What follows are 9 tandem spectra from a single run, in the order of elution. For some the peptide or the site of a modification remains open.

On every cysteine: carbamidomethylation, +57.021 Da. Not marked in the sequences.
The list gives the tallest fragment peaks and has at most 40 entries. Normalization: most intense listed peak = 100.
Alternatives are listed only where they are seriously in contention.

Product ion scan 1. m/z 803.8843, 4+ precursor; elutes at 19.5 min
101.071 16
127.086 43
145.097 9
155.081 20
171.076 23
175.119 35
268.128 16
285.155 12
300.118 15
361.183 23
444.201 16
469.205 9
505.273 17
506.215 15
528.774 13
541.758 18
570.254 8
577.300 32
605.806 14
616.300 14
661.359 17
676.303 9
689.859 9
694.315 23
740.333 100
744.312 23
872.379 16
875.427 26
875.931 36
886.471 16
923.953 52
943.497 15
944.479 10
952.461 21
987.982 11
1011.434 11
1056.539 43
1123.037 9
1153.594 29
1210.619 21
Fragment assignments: no assignments
Match: none found

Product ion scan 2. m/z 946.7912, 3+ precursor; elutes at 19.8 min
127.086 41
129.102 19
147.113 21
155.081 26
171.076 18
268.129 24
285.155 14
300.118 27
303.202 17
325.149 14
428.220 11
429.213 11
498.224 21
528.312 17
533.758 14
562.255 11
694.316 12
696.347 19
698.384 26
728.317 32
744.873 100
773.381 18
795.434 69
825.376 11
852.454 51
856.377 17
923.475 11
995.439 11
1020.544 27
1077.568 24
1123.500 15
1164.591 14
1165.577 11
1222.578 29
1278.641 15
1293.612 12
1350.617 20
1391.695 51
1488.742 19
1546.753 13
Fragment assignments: 127.09 [GP-CO internal], 129.10 [y1-H2O], 147.11 [y1], 155.08 [GP internal], 171.08 [P(ox)G internal], 268.13 [GPP(ox) internal], 285.16 [QGV internal], 300.12 [P(ox)GE internal], 303.20 [y3], 325.15 [GGPP(ox) internal], 528.31 [y5], 562.26 [b13²⁺], 696.35 [y16²⁺], 698.38 [y7], 744.87 [y17²⁺], 773.38 [y18²⁺], 795.43 [y8], 852.45 [y9], 856.38 [b10], 1020.54 [y11], 1077.57 [y12], 1123.50 [b13], 1164.59 [y13], 1222.58 [b14], 1278.64 [y15], 1293.61 [b15], 1350.62 [b16], 1391.70 [y16], 1488.74 [y17]
Match: GAP(ox)GEKGEGGPP(ox)GVAGPP(ox)GGSGPAGPP(ox)GPQGVK - favoured, 70%; something unlisted - outside chance, 30%

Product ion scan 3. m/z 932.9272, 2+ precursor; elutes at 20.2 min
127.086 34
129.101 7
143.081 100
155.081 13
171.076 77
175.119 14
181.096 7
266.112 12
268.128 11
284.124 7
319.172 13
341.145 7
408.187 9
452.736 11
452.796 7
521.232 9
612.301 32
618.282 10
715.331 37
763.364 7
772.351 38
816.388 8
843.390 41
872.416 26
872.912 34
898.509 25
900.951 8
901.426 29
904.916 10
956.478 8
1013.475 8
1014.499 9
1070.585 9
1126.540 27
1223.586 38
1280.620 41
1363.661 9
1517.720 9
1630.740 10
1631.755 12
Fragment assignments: 127.09 [GP-CO internal], 143.08 [a2], 155.08 [GP internal], 171.08 [b2], 175.12 [y1], 266.11 [b3-H2O], 268.13 [P(ox)GP internal], 284.12 [b3], 319.17 [y3], 341.15 [b4], 521.23 [b6-CH4SO], 612.30 [y13²⁺], 618.28 [y6], 715.33 [y7], 772.35 [y8], 843.39 [y9], 956.48 [y10], 1126.54 [y12], 1223.59 [y13], 1280.62 [y14], 1363.66 [y15-CH4SO], 1517.72 [y17-CH4SO]
Match: GP(ox)P(ox)GPM(ox)GPP(ox)GLAGPP(ox)GESGR - outside chance, 35%; GP(ox)P(ox)GP(ox)MGPP(ox)GLAGPP(ox)GESGR - outside chance, 35%; something unlisted - outside chance, 30%
The site of the modification is ambiguous.

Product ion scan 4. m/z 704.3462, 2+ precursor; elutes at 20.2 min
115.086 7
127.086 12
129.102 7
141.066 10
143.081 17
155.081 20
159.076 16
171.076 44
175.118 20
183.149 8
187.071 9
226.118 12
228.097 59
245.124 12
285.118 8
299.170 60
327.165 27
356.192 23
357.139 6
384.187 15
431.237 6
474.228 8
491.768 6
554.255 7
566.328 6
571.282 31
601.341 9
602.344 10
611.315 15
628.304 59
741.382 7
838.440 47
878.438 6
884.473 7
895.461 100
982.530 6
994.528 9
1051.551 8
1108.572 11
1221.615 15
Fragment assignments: 127.09 [GP-CO internal], 143.08 [P(ox)G-CO internal], 155.08 [GP internal], 159.08 [a2], 171.08 [P(ox)G internal], 175.12 [y1], 187.07 [b2], 228.10 [P(ox)GG internal], 327.17 [P(ox)GGV internal], 357.14 [b4], 384.19 [P(ox)GGVG internal], 474.23 [y4], 554.26 [y5-NH3], 571.28 [y5], 611.32 [y13²⁺], 628.30 [y6], 741.38 [y7], 838.44 [y8], 878.44 [y9-NH3], 895.46 [y9], 994.53 [y10], 1051.55 [y11], 1108.57 [y12], 1221.62 [y13]
Match: GEP(ox)GGVGPIGPP(ox)GER - favoured, 75%; something unlisted - outside chance, 25%

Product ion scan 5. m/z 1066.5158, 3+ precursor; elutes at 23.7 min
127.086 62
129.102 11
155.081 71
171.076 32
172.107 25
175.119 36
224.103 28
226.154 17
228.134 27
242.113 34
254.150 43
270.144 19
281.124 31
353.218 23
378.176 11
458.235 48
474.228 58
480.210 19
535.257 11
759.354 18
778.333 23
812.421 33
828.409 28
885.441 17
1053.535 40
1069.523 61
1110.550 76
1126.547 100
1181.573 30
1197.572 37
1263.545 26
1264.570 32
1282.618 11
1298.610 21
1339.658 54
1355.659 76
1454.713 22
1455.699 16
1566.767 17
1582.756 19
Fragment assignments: 127.09 [a2], 155.08 [b2], 171.08 [P(ox)G internal], 175.12 [y1], 224.10 [b3-H2O], 228.13 [VGA internal], 242.11 [b3], 254.15 [PGV internal], 281.12 [b4-H2O], 353.22 [PGVV internal], 378.18 [b5-H2O], 474.23 [y4], 480.21 [PP(ox)GPD internal], 535.26 [y11²⁺], 778.33 [b9], 828.41 [y8], 885.44 [y9], 1069.52 [y11], 1126.55 [y12], 1197.57 [y13], 1263.55 [b14], 1298.61 [y14], 1355.66 [y15], 1454.71 [y16], 1582.76 [y18]
Match: GPSGPP(ox)GPDGNKGEPGVVGAVGTAGPSGPSGLP(ox)GER - outside chance, 35%; something unlisted - favoured, 65%

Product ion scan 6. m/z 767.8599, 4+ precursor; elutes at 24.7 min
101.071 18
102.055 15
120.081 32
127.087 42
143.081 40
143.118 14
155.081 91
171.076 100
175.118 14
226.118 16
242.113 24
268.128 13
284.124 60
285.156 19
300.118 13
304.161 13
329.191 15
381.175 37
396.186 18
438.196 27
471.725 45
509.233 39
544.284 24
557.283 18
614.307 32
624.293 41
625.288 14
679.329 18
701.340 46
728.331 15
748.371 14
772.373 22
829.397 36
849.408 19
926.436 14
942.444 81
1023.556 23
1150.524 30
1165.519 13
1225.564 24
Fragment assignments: 101.07 [Q immonium], 102.06 [E immonium], 120.08 [F immonium], 143.12 [a2], 175.12 [y1], 242.11 [P(ox)GA internal], 268.13 [P(ox)GP internal], 284.12 [PGE internal], 300.12 [GEP(ox) internal], 329.19 [y3], 381.18 [P(ox)GPP(ox) internal], 396.19 [P(ox)GPQ internal], 438.20 [P(ox)GPP(ox)G internal], 471.73 [y10²⁺], 509.23 [P(ox)GPP(ox)GA internal], 557.28 [y5], 614.31 [y6], 679.33 [b8], 701.34 [y7], 772.37 [y8], 829.40 [y9], 849.41 [b10], 942.44 [y10], 1225.56 [y13]
Match: GLP(ox)GPP(ox)GAP(ox)GPQGFQGPPGEPGEP(ox)GASGPMGPR - outside chance, 30%; something unlisted - favoured, 70%

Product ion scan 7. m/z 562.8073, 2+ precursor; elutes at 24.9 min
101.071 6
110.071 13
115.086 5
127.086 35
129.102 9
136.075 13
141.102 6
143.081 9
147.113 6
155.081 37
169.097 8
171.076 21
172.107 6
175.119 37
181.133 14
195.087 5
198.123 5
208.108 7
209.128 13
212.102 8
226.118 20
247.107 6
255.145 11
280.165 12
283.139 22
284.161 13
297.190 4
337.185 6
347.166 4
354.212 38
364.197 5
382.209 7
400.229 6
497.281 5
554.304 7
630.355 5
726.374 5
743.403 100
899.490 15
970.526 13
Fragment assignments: 127.09 [a2], 141.10 [PA-CO internal], 143.08 [P(ox)G-CO internal], 155.08 [b2], 169.10 [PA internal], 171.08 [P(ox)G internal], 175.12 [y1], 198.12 [a3], 208.11 [b3-H2O], 226.12 [b3], 255.15 [a4], 283.14 [b4], 284.16 [P(ox)GL internal], 347.17 [y3], 354.21 [a5], 364.20 [b5-H2O], 382.21 [b5], 630.36 [y6], 726.37 [y7-NH3], 743.40 [y7], 899.49 [y9], 970.53 [y10]
Match: GPAGVP(ox)GLLGDR - probable, 90%
Elemental formula: C48H81N15O16; Taxon: Homo sapiens

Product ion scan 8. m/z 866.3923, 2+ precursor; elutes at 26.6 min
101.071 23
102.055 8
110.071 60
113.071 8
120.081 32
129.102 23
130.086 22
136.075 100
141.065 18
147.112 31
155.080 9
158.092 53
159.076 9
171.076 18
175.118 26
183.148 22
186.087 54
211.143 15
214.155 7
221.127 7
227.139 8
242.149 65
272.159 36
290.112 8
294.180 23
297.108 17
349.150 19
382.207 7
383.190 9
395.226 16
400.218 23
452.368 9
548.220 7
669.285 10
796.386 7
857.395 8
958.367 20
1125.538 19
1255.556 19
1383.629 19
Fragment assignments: 102.06 [E immonium], 110.07 [H immonium], 120.08 [F immonium], 129.10 [y1-H2O], 130.09 [y1-NH3], 136.08 [Y immonium], 147.11 [y1], 158.09 [a2], 186.09 [b2], 294.18 [y2], 349.15 [b3], 395.23 [y3], 548.22 [b9²⁺], 669.29 [b11²⁺], 857.40 [precursor-H2O²⁺], 958.37 [b8], 1125.54 [y9], 1383.63 [y11]
Match: NAYEESLEHLETFK, carrying a sodium ion in place of a proton (+21.982 Da) at an undetermined site - probable, 90%

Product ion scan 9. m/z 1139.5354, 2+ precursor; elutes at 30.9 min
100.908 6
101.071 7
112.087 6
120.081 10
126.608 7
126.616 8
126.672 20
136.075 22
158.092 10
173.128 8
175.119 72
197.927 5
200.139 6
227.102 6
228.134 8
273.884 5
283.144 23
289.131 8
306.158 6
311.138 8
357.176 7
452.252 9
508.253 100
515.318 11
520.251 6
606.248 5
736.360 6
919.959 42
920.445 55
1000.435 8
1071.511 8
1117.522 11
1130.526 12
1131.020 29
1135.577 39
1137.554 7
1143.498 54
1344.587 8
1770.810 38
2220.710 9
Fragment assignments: 112.09 [R-NH3 immonium], 120.08 [F immonium], 136.08 [Y immonium], 158.09 [y1-NH3], 175.12 [y1], 227.10 [PE internal], 283.14 [a2], 289.13 [y2-NH3], 306.16 [y2], 311.14 [b2], 508.25 [y4], 606.25 [y5-NH3], 736.36 [y6], 1130.53 [precursor-H2O²⁺], 1131.02 [precursor-NH3²⁺], 1135.58 [y10], 1143.50 [b10], 1770.81 [b16]
Match: FYEGPELVADSNVVLDTTMR with a sodium ion in place of a proton (+21.982 Da) (unlocalised) - uncertain, 40%; something unlisted - uncertain, 60%

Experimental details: The biological source of the sample is Homo sapiens. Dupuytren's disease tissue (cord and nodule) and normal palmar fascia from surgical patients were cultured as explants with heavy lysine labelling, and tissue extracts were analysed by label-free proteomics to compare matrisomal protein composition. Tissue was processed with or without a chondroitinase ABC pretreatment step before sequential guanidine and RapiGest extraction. Conditions of this sample: material: normal palmar fascia explant tissue; clinical group: normal (carpal tunnel surgery control). Digested with trypsin. Instrument: Q Exactive.